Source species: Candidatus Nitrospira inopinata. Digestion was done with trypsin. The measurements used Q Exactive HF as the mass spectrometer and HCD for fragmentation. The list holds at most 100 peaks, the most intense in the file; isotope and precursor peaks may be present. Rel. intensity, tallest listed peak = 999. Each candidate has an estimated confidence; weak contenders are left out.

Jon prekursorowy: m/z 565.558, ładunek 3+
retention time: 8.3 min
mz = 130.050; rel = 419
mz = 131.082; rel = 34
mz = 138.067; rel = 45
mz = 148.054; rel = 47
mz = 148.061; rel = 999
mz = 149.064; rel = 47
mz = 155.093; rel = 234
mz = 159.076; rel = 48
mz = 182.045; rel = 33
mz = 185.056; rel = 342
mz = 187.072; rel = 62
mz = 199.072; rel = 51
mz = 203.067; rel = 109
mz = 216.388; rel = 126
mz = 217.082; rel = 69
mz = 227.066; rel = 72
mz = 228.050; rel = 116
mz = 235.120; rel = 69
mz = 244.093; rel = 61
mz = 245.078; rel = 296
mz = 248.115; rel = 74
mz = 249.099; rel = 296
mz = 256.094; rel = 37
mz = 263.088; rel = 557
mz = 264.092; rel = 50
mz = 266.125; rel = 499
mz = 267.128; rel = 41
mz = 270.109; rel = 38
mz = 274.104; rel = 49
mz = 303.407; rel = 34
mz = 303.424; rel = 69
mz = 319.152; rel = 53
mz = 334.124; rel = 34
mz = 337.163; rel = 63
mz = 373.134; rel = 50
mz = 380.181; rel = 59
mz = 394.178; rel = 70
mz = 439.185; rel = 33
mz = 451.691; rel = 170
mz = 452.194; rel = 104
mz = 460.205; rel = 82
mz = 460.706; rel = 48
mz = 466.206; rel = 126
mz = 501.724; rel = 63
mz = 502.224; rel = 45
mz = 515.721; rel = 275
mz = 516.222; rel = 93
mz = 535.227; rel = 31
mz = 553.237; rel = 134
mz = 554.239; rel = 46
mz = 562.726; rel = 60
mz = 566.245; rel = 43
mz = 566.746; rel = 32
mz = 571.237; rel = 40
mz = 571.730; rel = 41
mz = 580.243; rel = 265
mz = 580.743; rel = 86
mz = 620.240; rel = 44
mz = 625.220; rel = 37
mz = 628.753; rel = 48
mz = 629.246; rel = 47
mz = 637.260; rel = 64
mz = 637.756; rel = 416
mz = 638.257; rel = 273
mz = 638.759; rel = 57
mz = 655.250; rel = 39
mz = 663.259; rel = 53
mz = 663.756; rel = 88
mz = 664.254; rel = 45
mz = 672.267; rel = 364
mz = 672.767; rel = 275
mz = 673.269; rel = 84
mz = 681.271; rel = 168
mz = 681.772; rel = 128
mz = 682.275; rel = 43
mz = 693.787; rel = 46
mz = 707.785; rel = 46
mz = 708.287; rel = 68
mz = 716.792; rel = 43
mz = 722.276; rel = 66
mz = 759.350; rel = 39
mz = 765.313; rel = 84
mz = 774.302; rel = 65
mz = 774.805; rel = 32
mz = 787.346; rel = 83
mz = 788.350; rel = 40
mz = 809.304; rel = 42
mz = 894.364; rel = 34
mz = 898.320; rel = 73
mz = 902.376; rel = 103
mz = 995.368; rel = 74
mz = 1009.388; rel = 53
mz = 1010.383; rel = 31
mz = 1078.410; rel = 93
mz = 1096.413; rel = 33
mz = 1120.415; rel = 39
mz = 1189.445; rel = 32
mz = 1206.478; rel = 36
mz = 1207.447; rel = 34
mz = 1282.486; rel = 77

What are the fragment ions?
148.061 = y1 +E; 263.088 = y2 +D; 334.124 = y3 +A; 266.125 = b2 +HQ; 337.163 = b3 +A; 466.206 = b4 +E; 553.237 = b5 +S; 787.346 = b7 +PH; 394.178 = b7^2; 902.376 = b8 +D; 451.691 = b8^2; 515.721 = b9^2 +Q; 580.243 = b10^2 +E; 637.756 = b11^2 +D; 681.271 = b12^2 +S; 716.792 = b13^2 +A; 774.302 = b14^2 +D; 130.050 = y1-H2O; 245.078 = y2-H2O; 248.115 = b2-H2O; 249.099 = b2-NH3; 319.152 = b3-H2O; 535.227 = b5-H2O; 571.237 = b10-H2O^2; 571.730 = b10-NH3^2; 628.753 = b11-H2O^2; 629.246 = b11-NH3^2; 672.267 = b12-H2O^2; 707.785 = b13-H2O^2; 759.350 = a7; 131.082 = internal SA-CO; 159.076 = internal SA; 185.056 = internal DS-H2O; 187.072 = internal AD; 199.072 = internal ES-H2O; 203.067 = internal DS; 217.082 = internal ES; 235.120 = internal PH; 244.093 = internal DQ; 256.094 = internal DSA-H2O; 274.104 = internal DSA; 373.134 = internal DQE; 722.276 = internal PHDQED; 149.064 = y1+i; 264.092 = y2+i; 267.128 = b2+i; 452.194 = b8^2+i; 516.222 = b9^2+i; 554.239 = b5+i; 580.743 = b10^2+i; 638.257 = b11^2+i; 638.759 = b11^2+2i; 672.767 = b12-H2O^2+i; 673.269 = b12-H2O^2+2i; 681.772 = b12^2+i; 682.275 = b12^2+2i; 708.287 = b13-H2O^2+i; 774.805 = b14^2+i; 788.350 = b7+i

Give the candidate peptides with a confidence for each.
HQAESPHDQEDSADE (near certain, 99%)

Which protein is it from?
Putative Cytochrome c (Modular protein) (NITINOP_0633, A0A0S4KQZ8), residues 164 to 178.

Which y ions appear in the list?
y1, y2 and y3.

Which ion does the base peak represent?
The ion at m/z 148.061 is y1, corresponding to the last residue (E), charge 1+.